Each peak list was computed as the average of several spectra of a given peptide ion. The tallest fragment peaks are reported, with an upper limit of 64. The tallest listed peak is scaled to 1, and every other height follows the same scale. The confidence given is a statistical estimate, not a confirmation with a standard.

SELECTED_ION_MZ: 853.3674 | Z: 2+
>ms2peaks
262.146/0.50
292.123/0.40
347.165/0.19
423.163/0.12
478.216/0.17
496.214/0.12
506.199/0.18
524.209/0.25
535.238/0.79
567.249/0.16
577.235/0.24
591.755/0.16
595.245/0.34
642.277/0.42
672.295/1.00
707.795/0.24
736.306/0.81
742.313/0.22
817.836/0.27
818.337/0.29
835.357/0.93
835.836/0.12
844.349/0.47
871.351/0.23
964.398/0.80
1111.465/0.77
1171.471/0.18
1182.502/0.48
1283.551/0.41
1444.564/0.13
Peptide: AYGMTAFEYHGTDSR - 99%
Monoisotopic mass: 1704.7202 Da; Bonds covered: 12 of 14; Protein match: Caffeic acid 3-O-methyltransferase (COMT, Q06509); Taxon: Zea mays; Residues whose order the peaks leave open: T12-D13, S14-R15
Annotation: 262.15 -> y2; 478.22 -> y4; 535.24 -> y5; 672.30 -> y6; 835.36 -> y7; 964.40 -> y8; 1111.47 -> y9; 1182.50 -> y10; 591.76 -> y10²⁺; 1283.55 -> y11; 642.28 -> y11²⁺; 707.80 -> y12²⁺; 736.31 -> y13²⁺; 817.84 -> y14²⁺; 292.12 -> b3; 423.16 -> b4; 524.21 -> b5; 595.25 -> b6; 742.31 -> b7; 871.35 -> b8; 1171.47 -> b10; 1444.56 -> b13; 818.34 -> y7-NH3; 506.20 -> b5-H2O; 577.24 -> b6-H2O; 496.21 -> a5; 567.25 -> a6; 844.35 -> prec-H2O²⁺

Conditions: Organism: Zea mays. Spectra were acquired by CID fragmentation.